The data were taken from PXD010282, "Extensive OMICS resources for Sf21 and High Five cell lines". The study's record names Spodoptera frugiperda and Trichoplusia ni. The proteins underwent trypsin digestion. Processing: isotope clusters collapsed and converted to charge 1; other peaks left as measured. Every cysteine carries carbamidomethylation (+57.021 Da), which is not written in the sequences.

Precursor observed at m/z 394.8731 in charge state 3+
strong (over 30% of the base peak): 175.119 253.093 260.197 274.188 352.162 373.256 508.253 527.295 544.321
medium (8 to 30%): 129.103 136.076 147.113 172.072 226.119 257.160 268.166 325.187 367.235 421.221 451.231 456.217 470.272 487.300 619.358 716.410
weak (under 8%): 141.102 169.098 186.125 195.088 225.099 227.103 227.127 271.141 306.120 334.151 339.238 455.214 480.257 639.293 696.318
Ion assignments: 175.119 (y1), 274.188 (y2), 373.256 (y3), 487.300 (y4), 544.321 (y5), 253.093 (b2), 352.162 (b3), 451.231 (b4), 226.119 (b4(2+)), 508.253 (b5), 639.293 (b6), 696.318 (b7), 455.214 (b9(2+)), 257.160 (y2-17), 470.272 (y4-17), 527.295 (y5-17), 334.151 (b3-18), 225.099 (a2), 480.257 (a5), 172.072 (int GN), 271.141 (int GNV)
Candidate peptides:
  DHVVGMGNVVR, very strong, 99%
Elemental formula: C49H83N17O15S | Theoretical neutral mass: 1181.5975 Da | Intensity explained: 72% | Precursor neutral mass: 1181.597 Da | Residues whose order the peaks leave open: D1-H2